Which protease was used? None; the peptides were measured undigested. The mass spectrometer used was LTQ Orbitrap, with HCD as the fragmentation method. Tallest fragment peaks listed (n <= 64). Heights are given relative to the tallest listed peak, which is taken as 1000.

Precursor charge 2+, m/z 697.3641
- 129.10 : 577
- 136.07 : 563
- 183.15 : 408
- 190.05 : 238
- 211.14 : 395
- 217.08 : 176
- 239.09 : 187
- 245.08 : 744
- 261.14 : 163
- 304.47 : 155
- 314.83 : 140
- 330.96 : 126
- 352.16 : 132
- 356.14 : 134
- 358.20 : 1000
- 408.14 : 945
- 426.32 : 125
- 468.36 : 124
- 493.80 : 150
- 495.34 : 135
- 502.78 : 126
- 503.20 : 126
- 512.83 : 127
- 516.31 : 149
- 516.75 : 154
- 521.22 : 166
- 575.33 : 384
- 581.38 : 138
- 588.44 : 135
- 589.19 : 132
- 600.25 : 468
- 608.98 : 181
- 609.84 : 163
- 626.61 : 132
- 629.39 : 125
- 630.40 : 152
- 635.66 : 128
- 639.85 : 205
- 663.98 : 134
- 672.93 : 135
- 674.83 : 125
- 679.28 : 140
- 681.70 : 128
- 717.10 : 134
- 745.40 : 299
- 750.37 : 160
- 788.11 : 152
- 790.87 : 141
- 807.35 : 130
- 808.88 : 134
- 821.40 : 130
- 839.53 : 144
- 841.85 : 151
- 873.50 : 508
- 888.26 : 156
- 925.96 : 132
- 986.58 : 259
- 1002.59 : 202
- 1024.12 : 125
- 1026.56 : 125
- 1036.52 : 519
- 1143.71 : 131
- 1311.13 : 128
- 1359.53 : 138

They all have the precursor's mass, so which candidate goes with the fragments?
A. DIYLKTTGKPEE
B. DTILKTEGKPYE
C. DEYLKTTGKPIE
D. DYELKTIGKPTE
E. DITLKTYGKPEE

C. Matched fragment ions of the b and y series: 1 for A, 4 for B, 13 for C, 8 for D and 1 for E.

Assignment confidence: 0.99
Ions assigned:
mz,ion
136.07,imm. Y
183.15,internal-PI-CO
211.14,internal-PI
217.08,a2
245.08,b2
261.14,y2
358.20,y3
408.14,b3
493.80,y9²⁺
521.22,b4
575.33,y10²⁺
639.85,y11²⁺
745.40,y7
750.37,b6
873.50,y8
986.58,y9
1036.52,b9